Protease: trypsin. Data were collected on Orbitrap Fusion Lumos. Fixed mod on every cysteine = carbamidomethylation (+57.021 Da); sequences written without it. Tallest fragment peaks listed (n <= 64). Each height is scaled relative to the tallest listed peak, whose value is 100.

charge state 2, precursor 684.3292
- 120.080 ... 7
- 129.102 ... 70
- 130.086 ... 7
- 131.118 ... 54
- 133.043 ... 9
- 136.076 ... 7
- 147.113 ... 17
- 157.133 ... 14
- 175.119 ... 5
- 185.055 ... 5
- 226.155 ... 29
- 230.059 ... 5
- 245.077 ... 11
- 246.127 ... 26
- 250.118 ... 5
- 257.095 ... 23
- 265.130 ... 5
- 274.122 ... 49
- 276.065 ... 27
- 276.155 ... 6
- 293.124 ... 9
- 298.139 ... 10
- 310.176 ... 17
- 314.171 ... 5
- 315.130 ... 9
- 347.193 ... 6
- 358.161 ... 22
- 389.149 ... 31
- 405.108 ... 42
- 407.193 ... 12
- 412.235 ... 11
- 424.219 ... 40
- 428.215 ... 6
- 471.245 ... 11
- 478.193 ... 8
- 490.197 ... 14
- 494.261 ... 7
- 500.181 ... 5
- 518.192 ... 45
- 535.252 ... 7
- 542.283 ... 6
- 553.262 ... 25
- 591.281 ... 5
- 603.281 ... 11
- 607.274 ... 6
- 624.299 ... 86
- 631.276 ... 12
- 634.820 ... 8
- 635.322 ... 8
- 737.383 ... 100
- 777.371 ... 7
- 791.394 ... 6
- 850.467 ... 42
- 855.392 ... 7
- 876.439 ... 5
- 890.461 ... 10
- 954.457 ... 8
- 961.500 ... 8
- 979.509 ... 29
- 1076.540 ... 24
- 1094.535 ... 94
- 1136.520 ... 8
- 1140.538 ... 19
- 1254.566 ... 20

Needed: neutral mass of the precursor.
1366.644 Da; that is (m/z − 1.00728) times 2.

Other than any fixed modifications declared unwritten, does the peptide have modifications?
No, none to report.

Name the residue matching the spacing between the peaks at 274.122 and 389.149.
The peaks are 115.027 apart, matching aspartate (D) with residue mass 115.027.

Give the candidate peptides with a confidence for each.
LCDEIIAENYK
Probability correct: 99%

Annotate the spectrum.
129.102 y1-18, 130.086 y1-17, 133.043 imm(C(cam)), 136.076 imm(Y), 147.113 y1, 245.077 int. DE, 246.127 a2, 274.122 b2, 276.065 int. CD, 310.176 y2, 314.171 int. IAE, 315.130 int. AEN, 358.161 int. DEI, 389.149 b3, 405.108 int. CDE, 407.193 y3-17, 424.219 y3, 428.215 int. IAEN, 471.245 int. DEII, 478.193 int. AENY, 490.197 a4, 500.181 b4-18, 518.192 b4, 535.252 y4-18, 553.262 y4, 603.281 a5, 607.274 y5-17, 624.299 y5, 631.276 b5, 737.383 y6, 850.467 y7, 961.500 y8-18, 979.509 y8, 1094.535 y9, 1254.566 y10